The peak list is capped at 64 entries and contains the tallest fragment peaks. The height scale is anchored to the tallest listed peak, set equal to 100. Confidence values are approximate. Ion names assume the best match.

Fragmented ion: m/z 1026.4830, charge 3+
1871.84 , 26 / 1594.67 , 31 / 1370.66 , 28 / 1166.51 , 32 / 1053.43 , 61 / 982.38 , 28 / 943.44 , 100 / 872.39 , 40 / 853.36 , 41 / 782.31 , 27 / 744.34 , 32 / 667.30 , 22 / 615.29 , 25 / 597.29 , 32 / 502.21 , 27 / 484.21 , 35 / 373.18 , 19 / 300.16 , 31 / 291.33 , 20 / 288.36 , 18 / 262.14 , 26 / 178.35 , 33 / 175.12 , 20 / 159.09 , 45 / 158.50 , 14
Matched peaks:
ion	m/z
W immonium	159.09
y2	262.14
b2	300.16
y3-H2O	373.18
b4-H2O	484.21
b4	502.21
b5-H2O	597.29
b5	615.29
y5	667.30
b6	744.34
y6	782.31
y7	853.36
b7	872.39
b8	943.44
y8	982.38
y9	1053.43
y10	1166.51
b11	1370.66
y14	1594.67
Likeliest peptide: (cam)-IEDSIEQAIQWLEGNQLAEADEFEDK
How sure: 0.70
Measured neutral mass: 3076.427 Da

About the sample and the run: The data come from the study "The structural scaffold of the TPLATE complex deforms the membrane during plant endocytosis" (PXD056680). The material is from Arabidopsis thaliana. The proteins had been digested by trypsin.